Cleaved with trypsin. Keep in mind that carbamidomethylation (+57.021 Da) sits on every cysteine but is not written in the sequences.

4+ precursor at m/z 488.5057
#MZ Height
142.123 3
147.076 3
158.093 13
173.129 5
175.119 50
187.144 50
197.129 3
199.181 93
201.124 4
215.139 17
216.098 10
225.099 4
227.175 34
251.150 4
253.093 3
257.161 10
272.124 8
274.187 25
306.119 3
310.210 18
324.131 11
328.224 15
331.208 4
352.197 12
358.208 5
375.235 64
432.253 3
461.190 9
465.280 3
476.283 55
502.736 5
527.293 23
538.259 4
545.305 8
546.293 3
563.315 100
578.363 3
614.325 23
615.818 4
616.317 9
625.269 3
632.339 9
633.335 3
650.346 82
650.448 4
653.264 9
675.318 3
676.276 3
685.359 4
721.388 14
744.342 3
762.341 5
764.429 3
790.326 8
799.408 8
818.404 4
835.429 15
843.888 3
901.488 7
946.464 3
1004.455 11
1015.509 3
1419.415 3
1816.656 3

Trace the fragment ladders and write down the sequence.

Precursor at m/z 488.5057 and 4+, hence neutral mass 1949.994 Da.

Stepping through the y ions from the C-terminus, beginning from water plus a proton (19.018):
y1 175.119: +156.101 = R
y2 274.187: +99.068 = V
y3 375.235: +101.048 = T
y4 476.283: +101.048 = T
y5 563.315: +87.032 = S
y6 650.346: +87.031 = S
y7 721.388: +71.042 = A
y8 835.429: +114.041 = N
Between the last y ion and the whole peptide (MH+): 1115.57 = an unread stretch

b-ion ladder, read starting at the N-terminus, from a single proton (1.007):
b2 227.175: +226.168 = tentatively L/I + L/I
b3 328.224: +101.049 = T
b5 578.363: +250.139 = tentatively H + L/I, order unknown
b? 764.429: +186.066 = tentatively W, or A + D, or E + G, order unknown
b? 901.488: +137.059 = H

From b 901.488, y 835.429 and the neutral mass: 215.09 = tentatively N + T, or Q + S, order unknown

Result: [226.168 Da]T[250.139 Da][186.066 Da]H[215.09 Da]NASSTTVR, incomplete where a mass is shown.

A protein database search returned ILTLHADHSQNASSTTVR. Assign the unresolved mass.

IL weighs 226.168, for the gap of 226.168.
LH weighs 250.143, for the gap of 250.139.
AD weighs 186.064, for the gap of 186.066.
SQ weighs 215.091, for the gap of 215.09.
Calculated mass 1949.992 Da; observed 1949.994 Da.

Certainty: very high
Peaks accounted for: 563.32 -> y5, 199.18 -> a2, 650.35 -> y6, 375.24 -> y3, 476.28 -> y4, 187.14 -> int. LT-CO, 175.12 -> y1, 227.18 -> b2, 274.19 -> y2, 310.21 -> b3-H2O, 215.14 -> int. LT, 835.43 -> y8, 328.22 -> b3, 721.39 -> y7, 158.09 -> y1-NH3, 352.20 -> int. TLH, 324.13 -> int. HAD, 216.10 -> int. SQ, 257.16 -> y2-NH3, 632.34 -> y6-H2O, 461.19 -> int. HADH, 545.31 -> y5-H2O, 901.49 -> b8, 173.13 -> int. TV-CO, 358.21 -> y3-NH3, 201.12 -> int. TV, 615.82 -> b11++, 251.15 -> int. LH, 818.40 -> y8-NH3, 225.10 -> int. HS, 578.36 -> b5, 546.29 -> y5-NH3, 197.13 -> int. LT-H2O, 465.28 -> int. LTLH, 946.46 -> y9-NH3, 764.43 -> b7, 253.09 -> int. DH